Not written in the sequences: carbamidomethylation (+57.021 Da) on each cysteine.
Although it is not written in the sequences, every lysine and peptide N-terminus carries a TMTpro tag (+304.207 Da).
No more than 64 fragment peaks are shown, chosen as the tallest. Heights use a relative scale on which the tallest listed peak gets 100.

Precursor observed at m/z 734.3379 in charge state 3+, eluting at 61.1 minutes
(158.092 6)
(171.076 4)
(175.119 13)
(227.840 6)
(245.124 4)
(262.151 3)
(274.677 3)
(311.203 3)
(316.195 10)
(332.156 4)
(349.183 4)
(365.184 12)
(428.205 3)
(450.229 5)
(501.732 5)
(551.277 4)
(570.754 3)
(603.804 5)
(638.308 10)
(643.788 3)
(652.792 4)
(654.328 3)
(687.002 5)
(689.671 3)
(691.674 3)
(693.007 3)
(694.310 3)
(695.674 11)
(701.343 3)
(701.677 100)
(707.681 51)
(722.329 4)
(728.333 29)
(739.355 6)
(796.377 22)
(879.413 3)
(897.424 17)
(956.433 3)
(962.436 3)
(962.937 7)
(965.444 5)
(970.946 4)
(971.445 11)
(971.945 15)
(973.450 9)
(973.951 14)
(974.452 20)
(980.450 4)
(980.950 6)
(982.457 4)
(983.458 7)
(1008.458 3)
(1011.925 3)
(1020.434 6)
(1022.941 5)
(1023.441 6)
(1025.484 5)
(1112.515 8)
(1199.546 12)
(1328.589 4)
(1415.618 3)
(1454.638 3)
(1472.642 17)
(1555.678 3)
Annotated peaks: 175.119: y1, 262.151: y2, 349.183: y3, 450.229: y4, 551.277: y5, 638.308: y6, 739.355: y7, 796.377: y8, 897.424: y9, 1025.484: y10, 1112.515: y11, 1199.546: y12, 1328.589: y13, 1415.618: y14, 1472.642: y15, 274.677: b2++, 365.184: b3++, 501.732: b6++, 652.792: b9++, 158.092: y1-NH3, 245.124: y2-NH3, 332.156: y3-NH3, 722.329: y7-NH3, 879.413: y9-H2O, 1008.458: y10-NH3, 1454.638: y15-H2O, 1555.678: y16-H3PO4, 316.195: b3-H3PO4++, 428.205: b5-H2O++, 603.804: b9-H3PO4++, 643.788: b9-H2O++, 654.328: b10-H3PO4++, 694.310: b10-H2O++, 701.677: precursor-H3PO4+++, 728.333: precursor-H2O+++
ID: SRT(ph)GSESSQTGTSTTSSR
Confidence: 0.70
Close rivals: S(ph)RTGSESSQTGTSTTSSR - 0.30
Protein match: Eukaryotic translation initiation factor 4B (EIF4B, P23588)
Taxon: Homo sapiens
Precursor neutral mass: 2199.992 Da

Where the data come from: Origin (species): Homo sapiens. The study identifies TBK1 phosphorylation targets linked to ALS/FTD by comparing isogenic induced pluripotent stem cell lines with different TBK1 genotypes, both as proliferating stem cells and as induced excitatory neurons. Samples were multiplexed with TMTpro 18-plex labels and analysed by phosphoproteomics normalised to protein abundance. Enzymatic digestion was performed using trypsin. Fragmentation = HCD.